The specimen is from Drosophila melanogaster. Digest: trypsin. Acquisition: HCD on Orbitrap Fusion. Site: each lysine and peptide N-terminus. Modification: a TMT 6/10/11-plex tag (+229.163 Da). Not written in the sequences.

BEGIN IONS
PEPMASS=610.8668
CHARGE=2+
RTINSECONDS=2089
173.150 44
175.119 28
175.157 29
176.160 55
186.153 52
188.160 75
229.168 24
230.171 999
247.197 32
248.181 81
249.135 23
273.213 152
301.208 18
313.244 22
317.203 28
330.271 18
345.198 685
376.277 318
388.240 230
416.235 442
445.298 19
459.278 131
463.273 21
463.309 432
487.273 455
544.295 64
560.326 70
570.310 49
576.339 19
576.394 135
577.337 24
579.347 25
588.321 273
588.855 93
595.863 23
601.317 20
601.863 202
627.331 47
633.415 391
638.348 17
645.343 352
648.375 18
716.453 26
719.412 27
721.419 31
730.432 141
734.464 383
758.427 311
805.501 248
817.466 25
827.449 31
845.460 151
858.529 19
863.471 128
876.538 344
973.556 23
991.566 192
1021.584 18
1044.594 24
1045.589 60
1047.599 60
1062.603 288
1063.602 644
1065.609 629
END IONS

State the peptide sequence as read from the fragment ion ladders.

The precursor at m/z 610.8668 with charge 2+ has a neutral mass of 1219.719 Da.

y ions: C-terminus first, starting mass water plus a proton (19.018):
y1 376.277: +357.259 = K(+229.16)
y2 463.309: +87.032 = S
y3 576.394: +113.085 = L/I
y4 633.415: +57.021 = G
y5 734.464: +101.049 = T
y6 805.501: +71.037 = A
y7 876.538: +71.037 = A
MH+ - last y ion: 344.19 = D with the terminal +229.16

b ladder, starting at 1.007 for a proton, read from the N-terminus:
b1 345.198: +344.191 = D with the terminal +229.16
b2 416.235: +71.037 = A
b3 487.273: +71.038 = A
b4 588.321: +101.048 = T
b5 645.343: +57.022 = G
b6 758.427: +113.084 = L/I
b7 845.460: +87.033 = S
Spacing between the final b ion and MH+ minus water: 357.26 = K(+229.16)

Answer: the peptide is DAATGLSK, with calculated mass 1219.718 Da. Note that the steps do not separate L from I.

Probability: 0.99
Annotated peaks: y1 376.277; y2 463.309; y3 576.394; y4 633.415; y5 734.464; y6 805.501; y7 876.538; b1 345.198; b2 416.235; b3 487.273; b4 588.321; b5 645.343; b6 758.427; b7 845.460; y2-H2O 445.298; y5-H2O 716.453; y7-H2O 858.529; b4-H2O 570.310; b5-H2O 627.331; b7-H2O 827.449; a1 317.203; a2 388.240; a3 459.278; a4 560.326; a6 730.432; a7 817.466; precursor-H2O^2 601.863; whole tag 230.171